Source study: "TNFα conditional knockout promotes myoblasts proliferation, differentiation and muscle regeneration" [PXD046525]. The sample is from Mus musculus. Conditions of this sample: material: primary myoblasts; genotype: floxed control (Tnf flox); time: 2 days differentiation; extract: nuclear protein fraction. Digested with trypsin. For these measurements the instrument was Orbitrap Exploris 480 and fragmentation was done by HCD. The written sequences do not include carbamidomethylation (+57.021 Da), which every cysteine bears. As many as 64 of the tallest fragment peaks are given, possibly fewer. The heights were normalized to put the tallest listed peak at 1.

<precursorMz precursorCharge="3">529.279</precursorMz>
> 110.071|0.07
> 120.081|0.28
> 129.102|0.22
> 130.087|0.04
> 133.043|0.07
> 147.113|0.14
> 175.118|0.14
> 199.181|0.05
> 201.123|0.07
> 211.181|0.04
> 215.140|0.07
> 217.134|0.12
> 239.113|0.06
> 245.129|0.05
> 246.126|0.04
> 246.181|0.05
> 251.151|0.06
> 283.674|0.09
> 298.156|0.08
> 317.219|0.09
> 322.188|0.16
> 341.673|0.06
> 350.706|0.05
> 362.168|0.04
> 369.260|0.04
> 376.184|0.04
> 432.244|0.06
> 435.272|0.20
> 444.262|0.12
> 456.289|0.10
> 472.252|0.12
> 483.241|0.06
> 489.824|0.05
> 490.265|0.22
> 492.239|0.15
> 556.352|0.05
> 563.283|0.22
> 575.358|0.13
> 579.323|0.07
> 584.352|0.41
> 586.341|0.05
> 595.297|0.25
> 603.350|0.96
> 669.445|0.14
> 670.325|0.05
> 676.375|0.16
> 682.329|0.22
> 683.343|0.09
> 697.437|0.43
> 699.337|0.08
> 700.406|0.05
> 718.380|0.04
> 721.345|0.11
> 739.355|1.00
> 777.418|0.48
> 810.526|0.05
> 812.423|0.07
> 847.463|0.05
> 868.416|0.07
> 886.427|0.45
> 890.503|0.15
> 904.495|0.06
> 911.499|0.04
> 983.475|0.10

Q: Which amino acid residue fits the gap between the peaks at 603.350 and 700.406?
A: Difference 97.056, in line with proline (P) (residue mass 97.053).

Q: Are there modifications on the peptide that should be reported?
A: No reportable modification.

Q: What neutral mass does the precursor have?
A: 1584.815 Da, the result of (m/z minus 1.00728) times 3.

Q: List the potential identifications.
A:
  KVFDLPFGSCLFR, 99%

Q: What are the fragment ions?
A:
739.355 y6
603.350 b5
886.427 y7
120.081 Imm-F
595.297 y4
682.329 y5
490.265 b4
435.272 y3
322.188 y2
492.239 y8++
175.118 y1
575.358 a5
472.252 b4-H2O
217.134 int(PF-CO)
721.345 y6-H2O
983.475 y8
298.156 y4++
868.416 y7-H2O
133.043 Imm-C(cam)
904.495 b8
483.241 y8-H2O++
341.673 y5++
350.706 b6++
245.129 int(PF)
847.463 b7
700.406 b6
376.184 int(FDL)
Likely co-fragmented peptide: RIVSQLLTLMDGLK [z=3] - y1 147.113, y3 317.219, b3 369.260, y4 432.244, b4 456.289, y5 563.283, b5 584.352, b6 697.437, y7 777.418, y8 890.503